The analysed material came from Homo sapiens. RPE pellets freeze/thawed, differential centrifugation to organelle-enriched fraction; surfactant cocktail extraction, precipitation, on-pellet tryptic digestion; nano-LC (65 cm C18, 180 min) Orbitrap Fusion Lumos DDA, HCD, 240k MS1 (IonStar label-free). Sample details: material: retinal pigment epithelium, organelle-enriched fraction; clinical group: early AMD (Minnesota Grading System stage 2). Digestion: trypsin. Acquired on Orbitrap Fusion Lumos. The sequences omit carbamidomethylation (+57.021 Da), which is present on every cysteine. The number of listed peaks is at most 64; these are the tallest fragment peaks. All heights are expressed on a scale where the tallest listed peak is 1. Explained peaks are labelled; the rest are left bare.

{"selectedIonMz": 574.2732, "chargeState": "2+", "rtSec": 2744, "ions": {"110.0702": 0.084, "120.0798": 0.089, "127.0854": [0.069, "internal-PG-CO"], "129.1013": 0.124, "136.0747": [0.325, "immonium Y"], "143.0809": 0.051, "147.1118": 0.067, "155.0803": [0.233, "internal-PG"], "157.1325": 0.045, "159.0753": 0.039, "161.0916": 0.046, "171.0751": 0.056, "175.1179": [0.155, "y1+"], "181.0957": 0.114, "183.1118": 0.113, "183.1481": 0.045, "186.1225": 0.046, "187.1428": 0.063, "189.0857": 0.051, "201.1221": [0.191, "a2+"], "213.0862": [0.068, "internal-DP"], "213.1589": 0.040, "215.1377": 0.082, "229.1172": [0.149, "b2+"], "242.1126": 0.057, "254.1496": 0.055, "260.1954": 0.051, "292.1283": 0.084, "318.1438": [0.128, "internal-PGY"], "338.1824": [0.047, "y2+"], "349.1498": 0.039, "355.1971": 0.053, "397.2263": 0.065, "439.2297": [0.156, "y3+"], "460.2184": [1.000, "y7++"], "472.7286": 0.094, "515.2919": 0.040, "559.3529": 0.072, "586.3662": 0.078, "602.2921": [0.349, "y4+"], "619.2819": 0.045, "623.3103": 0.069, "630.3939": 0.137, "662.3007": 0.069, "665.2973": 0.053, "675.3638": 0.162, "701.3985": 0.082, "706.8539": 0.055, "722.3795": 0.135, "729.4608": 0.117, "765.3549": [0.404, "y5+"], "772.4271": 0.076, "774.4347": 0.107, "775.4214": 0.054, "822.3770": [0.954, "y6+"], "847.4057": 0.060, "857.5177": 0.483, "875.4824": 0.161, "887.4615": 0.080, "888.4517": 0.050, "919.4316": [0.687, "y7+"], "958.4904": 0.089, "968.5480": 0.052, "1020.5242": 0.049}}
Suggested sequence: LDPGYYTYR
Reliability: 99%
Competing matches: -
Chemical formula: C54H74N12O16
Calculated monoisotopic mass: 1146.5346 Da
Precursor error: -2.4 ppm
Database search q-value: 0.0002
Protein: Receptor for retinol uptake STRA6 (STRA6, Q9BX79)
Protein's organism: Homo sapiens
Neutral mass: 1146.532 Da